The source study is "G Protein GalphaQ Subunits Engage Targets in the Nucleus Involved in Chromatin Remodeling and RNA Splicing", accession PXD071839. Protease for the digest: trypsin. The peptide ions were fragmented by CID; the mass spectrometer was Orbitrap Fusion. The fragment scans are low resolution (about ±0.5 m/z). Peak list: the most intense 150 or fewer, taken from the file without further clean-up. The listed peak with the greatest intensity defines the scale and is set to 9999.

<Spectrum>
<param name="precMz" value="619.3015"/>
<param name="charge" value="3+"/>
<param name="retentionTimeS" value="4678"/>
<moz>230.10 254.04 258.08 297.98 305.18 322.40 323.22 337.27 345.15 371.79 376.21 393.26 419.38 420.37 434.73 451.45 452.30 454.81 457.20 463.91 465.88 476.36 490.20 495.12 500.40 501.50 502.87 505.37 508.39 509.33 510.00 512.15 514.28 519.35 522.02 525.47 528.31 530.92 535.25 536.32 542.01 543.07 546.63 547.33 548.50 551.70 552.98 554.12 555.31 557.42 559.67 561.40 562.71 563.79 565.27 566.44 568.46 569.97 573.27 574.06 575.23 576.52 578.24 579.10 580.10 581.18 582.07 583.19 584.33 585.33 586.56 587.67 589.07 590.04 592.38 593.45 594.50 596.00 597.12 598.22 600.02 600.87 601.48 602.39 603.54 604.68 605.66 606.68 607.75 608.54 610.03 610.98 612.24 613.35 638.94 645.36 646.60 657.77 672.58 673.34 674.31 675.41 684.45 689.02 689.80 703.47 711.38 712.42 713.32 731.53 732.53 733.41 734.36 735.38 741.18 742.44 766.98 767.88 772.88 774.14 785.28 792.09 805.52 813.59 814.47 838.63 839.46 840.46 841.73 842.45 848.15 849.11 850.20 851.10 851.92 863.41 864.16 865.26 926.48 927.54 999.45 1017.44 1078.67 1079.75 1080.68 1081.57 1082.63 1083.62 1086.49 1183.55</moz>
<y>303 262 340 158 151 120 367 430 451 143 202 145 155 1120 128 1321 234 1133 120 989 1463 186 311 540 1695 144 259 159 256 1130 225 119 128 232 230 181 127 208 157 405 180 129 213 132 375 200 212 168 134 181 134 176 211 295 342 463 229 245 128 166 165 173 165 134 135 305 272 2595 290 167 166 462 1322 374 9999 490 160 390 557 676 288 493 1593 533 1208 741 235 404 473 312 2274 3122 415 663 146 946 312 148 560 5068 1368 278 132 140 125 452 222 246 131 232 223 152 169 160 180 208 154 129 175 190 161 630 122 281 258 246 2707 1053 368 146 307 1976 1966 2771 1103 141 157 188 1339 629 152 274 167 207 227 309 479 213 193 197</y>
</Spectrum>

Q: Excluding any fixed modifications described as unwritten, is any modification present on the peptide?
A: Yes, it is modified: a TMTpro tag on the N-terminus, carbamidomethylation on C2, carbamidomethylation on C5, carbamidomethylation on C9 and a TMTpro tag on K10.

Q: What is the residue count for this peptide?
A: Peptide length = 10 residues.

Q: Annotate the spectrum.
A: 451.45 -> y1; 742.44 -> y3; 839.46 -> y4; 420.37 -> y4(2+); 926.48 -> y5; 463.91 -> y5(2+); 592.38 -> y7(2+); 376.21 -> b1; 536.32 -> b2; 673.34 -> b3; 465.88 -> b5(2+); 1017.44 -> b6; 509.33 -> b6(2+); 454.81 -> y5-H2O(2+); 583.19 -> y7-H2O(2+); 500.40 -> b6-H2O(2+); 645.36 -> a3; 452.30 -> y1 13C; 674.31 -> b3 13C; 840.46 -> y4 13C; 927.54 -> y5 13C

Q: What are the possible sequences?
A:
#1 (+304.21)-AC(+57.02)HPC(+57.02)SPMC(+57.02)K(+304.21) 0.99

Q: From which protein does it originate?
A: Receptor tyrosine-protein kinase erbB-2 (ERBB2, P04626), residues 191 to 200.

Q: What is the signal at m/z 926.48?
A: m/z 926.48 is labelled y5, which refers to the last 5 residues (SPMCK), charge 1+.

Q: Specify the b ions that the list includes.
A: b1, b2, b3, b5 and b6.

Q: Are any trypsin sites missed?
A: Zero.